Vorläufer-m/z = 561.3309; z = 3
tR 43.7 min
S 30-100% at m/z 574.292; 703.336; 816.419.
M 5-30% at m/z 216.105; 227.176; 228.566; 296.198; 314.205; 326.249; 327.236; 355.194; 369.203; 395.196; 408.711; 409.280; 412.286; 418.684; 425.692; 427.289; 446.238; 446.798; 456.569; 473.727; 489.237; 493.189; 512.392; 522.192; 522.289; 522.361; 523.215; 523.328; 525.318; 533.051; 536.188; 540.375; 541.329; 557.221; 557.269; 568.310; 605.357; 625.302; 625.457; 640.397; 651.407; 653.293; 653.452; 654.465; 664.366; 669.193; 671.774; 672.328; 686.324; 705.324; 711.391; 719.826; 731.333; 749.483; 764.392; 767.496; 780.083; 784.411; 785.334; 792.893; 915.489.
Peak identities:
446.238: y4
574.292: y5
703.336: y6
816.419: y7
408.711: y7 2+
915.489: y8
227.176: b2
326.249: b3
427.289: b4
540.375: b5
653.452: b6
767.496: b7
557.269: y5-NH3
686.324: y6-NH3
409.280: b4-H2O
522.361: b5-H2O
749.483: b7-H2O
296.198: int. IVT-H2O
314.205: int. IVT
Ranked matches:
- IIVTLLNVLEQNNAK (confidence 99%)
Monoisotopic mass: 1680.9774 Da; Mass error: -3.9 ppm; Cleavages seen: 10 of 14; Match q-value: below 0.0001; Residues the ladder does not order: N12-K15

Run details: The sample analysed here came from Flavobacterium sp. F52. Sample details: material: whole cells; medium: minimal A medium with glucose. The protease here was trypsin. What were the spectra measured on? Orbitrap Fusion.